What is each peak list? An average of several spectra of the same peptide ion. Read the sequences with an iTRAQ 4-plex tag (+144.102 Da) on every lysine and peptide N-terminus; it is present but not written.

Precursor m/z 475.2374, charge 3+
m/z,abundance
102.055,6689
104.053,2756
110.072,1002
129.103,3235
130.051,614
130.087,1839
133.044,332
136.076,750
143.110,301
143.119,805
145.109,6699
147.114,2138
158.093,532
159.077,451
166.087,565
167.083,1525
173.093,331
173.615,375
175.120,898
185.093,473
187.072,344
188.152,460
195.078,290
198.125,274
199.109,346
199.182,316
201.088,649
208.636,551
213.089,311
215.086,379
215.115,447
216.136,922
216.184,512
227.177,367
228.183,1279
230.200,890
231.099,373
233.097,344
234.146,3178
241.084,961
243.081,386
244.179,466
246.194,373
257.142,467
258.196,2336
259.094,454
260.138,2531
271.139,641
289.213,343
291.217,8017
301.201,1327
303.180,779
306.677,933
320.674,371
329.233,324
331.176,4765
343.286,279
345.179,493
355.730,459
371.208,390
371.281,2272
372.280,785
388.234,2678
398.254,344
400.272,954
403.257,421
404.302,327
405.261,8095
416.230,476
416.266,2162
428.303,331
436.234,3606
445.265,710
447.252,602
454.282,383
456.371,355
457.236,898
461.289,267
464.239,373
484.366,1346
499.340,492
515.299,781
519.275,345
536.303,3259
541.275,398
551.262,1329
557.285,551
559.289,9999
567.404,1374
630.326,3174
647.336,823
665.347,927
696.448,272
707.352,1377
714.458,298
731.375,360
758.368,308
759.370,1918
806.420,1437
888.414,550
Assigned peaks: 291.217 (y1 +K), 405.261 (y2 +N), 536.303 (y3 +M), 665.347 (y4 +E), 260.138 (b1 +D), 331.176 (b2 +A), 559.289 (b4 +ID), 630.326 (b5 +A), 759.370 (b6 +E), 888.414 (b7 +E), 388.234 (y2-NH3), 519.275 (y3-NH3), 647.336 (y4-H2O), 541.275 (b4-H2O), 303.180 (a2), 416.266 (a3), 731.375 (a6), 159.077 (internal-DA-CO), 173.093 (internal-AE-CO), 187.072 (internal-DA), 201.088 (internal-AE), 231.099 (internal-EE-CO), 241.084 (internal-EE-H2O), 259.094 (internal-EE), 102.055 (imm E), 104.053 (imm M), 145.109 (whole tag)
Possible peptides:
* DAIDAEEMNK (very strong)
Modifications: only the fixed ones
Elemental formula: C53[13C]6H98N14[15N]2O22S
Explained intensity: 55%
Bonds covered: 8 of 9

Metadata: Sample source (organism): Plasmodium falciparum. The data were collected using HCD fragmentation.